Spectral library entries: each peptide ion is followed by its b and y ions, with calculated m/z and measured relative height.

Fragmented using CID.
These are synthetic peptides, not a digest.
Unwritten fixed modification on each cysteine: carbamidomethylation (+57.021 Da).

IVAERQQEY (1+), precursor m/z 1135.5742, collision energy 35
(413.239 3) b(4)
(439.182 1) y(3)
(567.241 3) y(4)
(569.341 36) b(5)
(697.399 14) b(6)
(723.342 68) y(5)
(825.458 20) b(7)
(852.385 3) y(6)
(923.422 7) y(7)
(954.500 100) b(8)
(1022.490 4) y(8)

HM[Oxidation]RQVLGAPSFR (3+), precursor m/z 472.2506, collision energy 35
(143.054 1) b(2)++
(175.119 5) y(1)
(205.113 1) y(3)++
(221.105 4) b(3)++
(253.640 26) y(4)++
(285.102 9) b(2)
(285.134 9) b(4)++
(289.158 7) y(5)++
(322.187 3) y(2)
(334.668 39) b(5)++
(374.211 5) y(7)++
(391.211 88) b(6)++
(409.219 14) y(3)
(419.721 16) b(7)++
(423.745 36) y(8)++
(441.203 15) b(3)
(455.240 81) b(8)++
(503.766 4) b(9)++
(506.272 70) y(4)
(547.282 7) b(10)++
(565.825 16) y(10)++
(569.261 12) b(4)
(577.309 15) y(5)
(620.816 8) b(11)++
(634.331 100) y(6)
(639.343 86) y(11)++
(668.330 9) b(5)
(747.415 25) y(7)
(781.414 2) b(6)
(838.435 2) b(7)
(846.483 4) y(8)
(909.472 5) b(8)
(974.542 1) y(9)

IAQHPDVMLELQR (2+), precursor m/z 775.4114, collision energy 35
(303.178 1) y(2)
(313.187 2) b(3)
(381.201 1) b(7)++
(395.218 1) y(6)++
(416.262 4) y(3)
(444.752 1) y(7)++
(446.721 1) b(8)++
(450.246 15) b(4)
(502.266 3) y(8)++
(503.263 1) b(9)++
(545.304 3) y(4)
(547.299 1) b(5)
(550.792 2) y(9)++
(619.322 19) y(10)++
(624.326 1) b(11)++
(658.388 4) y(5)
(662.326 4) b(6)
(683.351 3) y(11)++
(688.356 1) b(12)++
(718.869 10) y(12)++
(761.394 4) b(7)
(789.429 6) y(6)
(888.497 9) y(7)
(892.435 2) b(8)
(1003.524 5) y(8)
(1005.519 2) b(9)
(1100.577 100) y(9)
(1134.561 5) b(10)
(1237.636 9) y(10)
(1247.645 2) b(11)
(1365.694 1) y(11)
(1375.704 2) b(12)
(1436.731 1) y(12)

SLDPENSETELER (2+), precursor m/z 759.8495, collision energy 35
(304.162 2) y(2)
(316.150 5) b(3)
(388.693 1) y(6)++
(413.203 1) b(4)
(417.246 3) y(3)
(432.209 1) y(7)++
(489.230 1) y(8)++
(542.246 1) b(5)
(546.288 3) y(4)
(553.752 1) y(9)++
(602.278 100) y(10)++
(647.336 7) y(5)
(656.289 3) b(6)
(659.792 47) y(11)++
(716.334 1) y(12)++
(743.321 2) b(7)
(776.378 5) y(6)
(863.411 9) y(7)
(872.363 2) b(8)
(973.411 1) b(9)
(977.453 9) y(8)
(1102.453 1) b(10)
(1106.496 2) y(9)
(1203.549 19) y(10)
(1215.538 1) b(11)
(1318.576 6) y(11)
(1344.580 1) b(12)

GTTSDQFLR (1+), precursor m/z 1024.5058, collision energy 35
(288.203 1) y(2)
(347.156 1) b(4)
(435.271 3) y(3)
(462.183 1) b(5)
(563.330 100) y(4)
(590.242 1) b(6)
(678.357 4) y(5)
(737.310 3) b(7)
(765.389 3) y(6)
(850.394 1) b(8)
(866.437 3) y(7)
(967.484 1) y(8)

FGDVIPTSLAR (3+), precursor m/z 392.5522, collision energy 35
(175.119 18) y(1)
(180.124 1) y(3)++
(205.097 9) b(2)
(246.156 12) y(2)
(274.164 4) y(5)++
(320.124 13) b(3)
(322.690 100) y(6)++
(359.240 5) y(3)
(379.232 11) y(7)++
(419.193 29) b(4)
(428.766 6) y(8)++
(446.272 5) y(4)
(486.280 6) y(9)++
(514.790 4) y(10)++
(532.277 74) b(5)
(547.320 7) y(5)
(629.329 1) b(6)
(644.373 17) y(6)
(817.409 1) b(8)

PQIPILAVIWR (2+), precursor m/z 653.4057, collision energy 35
(226.119 27) b(2)
(322.698 1) y(5)++
(339.203 32) b(3)
(361.198 2) y(2)
(379.240 1) y(6)++
(435.782 1) y(7)++
(436.255 1) b(4)
(474.282 4) y(3)
(484.308 1) y(8)++
(540.850 5) y(9)++
(549.340 1) b(5)
(573.351 4) y(4)
(604.879 1) y(10)++
(644.388 10) y(5)
(662.424 1) b(6)
(733.461 2) b(7)
(757.472 3) y(6)
(832.529 2) b(8)
(870.556 1) y(7)
(945.613 2) b(9)
(967.609 100) y(8)
(1080.693 18) y(9)
(1131.693 1) b(10)
(1208.751 1) y(10)

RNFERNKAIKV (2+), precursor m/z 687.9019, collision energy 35
(246.181 5) y(2)
(271.151 1) b(2)
(352.185 1) b(5)++
(359.265 2) y(3)
(409.207 1) b(6)++
(418.220 3) b(3)
(430.302 3) y(4)
(473.254 7) b(7)++
(479.296 1) y(8)++
(508.773 6) b(8)++
(547.262 19) b(4)
(552.830 1) y(9)++
(558.397 7) y(5)
(565.315 15) b(9)++
(609.851 3) y(10)++
(629.362 100) b(10)++
(672.440 6) y(6)
(703.363 4) b(5)
(817.406 3) b(6)
(828.541 19) y(7)
(945.501 2) b(7)
(957.584 2) y(8)
(1016.538 1) b(8)
(1104.652 4) y(9)
(1129.623 1) b(9)
(1218.695 7) y(10)

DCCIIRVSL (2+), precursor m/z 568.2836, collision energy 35
(219.134 12) y(2)
(276.065 6) b(2)
(294.197 1) y(5)++
(318.202 5) y(3)
(409.686 14) b(6)++
(430.755 4) y(7)++
(436.096 9) b(3)
(459.220 12) b(7)++
(474.303 43) y(4)
(502.736 100) b(8)++
(510.770 5) y(8)++
(549.180 14) b(4)
(587.388 23) y(5)
(662.264 19) b(5)
(700.472 11) y(6)
(818.365 17) b(6)
(860.502 20) y(7)
(917.433 32) b(7)
(1004.465 7) b(8)
(1020.533 1) y(8)

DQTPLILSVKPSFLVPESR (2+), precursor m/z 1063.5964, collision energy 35
(345.140 1) b(3)
(391.194 1) y(3)
(442.193 1) b(4)
(488.246 19) y(4)
(516.280 1) y(9)++
(548.324 1) b(10)++
(555.277 2) b(5)
(580.327 1) y(10)++
(587.315 4) y(5)
(629.861 1) y(11)++
(640.366 1) b(12)++
(668.361 5) b(6)
(673.377 2) y(12)++
(700.399 4) y(6)
(729.919 2) y(13)++
(770.443 1) b(14)++
(781.445 6) b(7)
(786.461 4) y(14)++
(843.003 1) y(15)++
(847.467 2) y(7)
(868.477 2) b(8)
(868.503 2) b(16)++
(891.530 50) y(16)++
(934.499 4) y(8)
(942.054 11) y(17)++
(967.546 6) b(9)
(976.541 1) b(18)++
(1006.083 38) y(18)++
(1031.552 100) y(9)
(1095.641 3) b(10)
(1159.647 46) y(10)
(1192.694 1) b(11)
(1258.715 15) y(11)
(1279.726 1) b(12)
(1345.747 41) y(12)
(1426.794 1) b(13)
(1458.832 35) y(13)
(1539.878 2) b(14)
(1571.916 5) y(14)
(1638.947 10) b(15)
(1685.000 1) y(15)
(1735.999 1) b(16)
(1782.052 5) y(16)
(1865.042 3) b(17)
(1883.100 1) y(17)
(1952.074 1) b(18)

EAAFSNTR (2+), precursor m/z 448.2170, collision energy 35
(175.119 28) y(1)
(201.087 18) b(2)
(239.124 3) y(4)++
(272.124 10) b(3)
(276.167 13) y(2)
(312.659 25) y(5)++
(348.177 64) y(6)++
(390.210 71) y(3)
(419.193 15) b(4)
(477.242 100) y(4)
(506.225 10) b(5)
(620.267 10) b(6)
(624.310 27) y(5)
(695.347 21) y(6)
(721.315 8) b(7)
(766.384 21) y(7)

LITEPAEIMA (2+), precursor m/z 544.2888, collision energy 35
(221.095 17) y(2)
(227.175 6) b(2)
(328.223 5) b(3)
(334.180 42) y(3)
(457.266 34) b(4)
(463.222 7) y(4)
(534.259 10) y(5)
(554.318 63) b(5)
(625.356 9) b(6)
(631.312 36) y(6)
(754.398 94) b(7)
(760.355 5) y(7)
(861.402 8) y(8)
(867.482 100) b(8)
(974.486 2) y(9)
(998.523 13) b(9)

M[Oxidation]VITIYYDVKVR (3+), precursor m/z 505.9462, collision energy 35
(175.119 1) y(1)
(247.111 8) b(2)
(251.179 4) y(4)++
(274.187 1) y(2)
(308.692 1) y(5)++
(360.195 9) b(3)
(390.224 2) y(6)++
(402.282 2) y(3)
(461.243 1) b(4)
(471.756 13) y(7)++
(501.351 1) y(4)
(528.298 6) y(8)++
(574.327 1) b(5)
(578.822 30) y(9)++
(616.378 2) y(5)
(635.364 100) y(10)++
(671.360 1) b(11)++
(684.898 8) y(11)++
(737.390 1) b(6)
(779.441 2) y(6)
(900.454 1) b(7)
(942.504 1) y(7)
(1015.480 1) b(8)
(1055.588 1) y(8)
(1114.549 1) b(9)
(1156.636 1) y(9)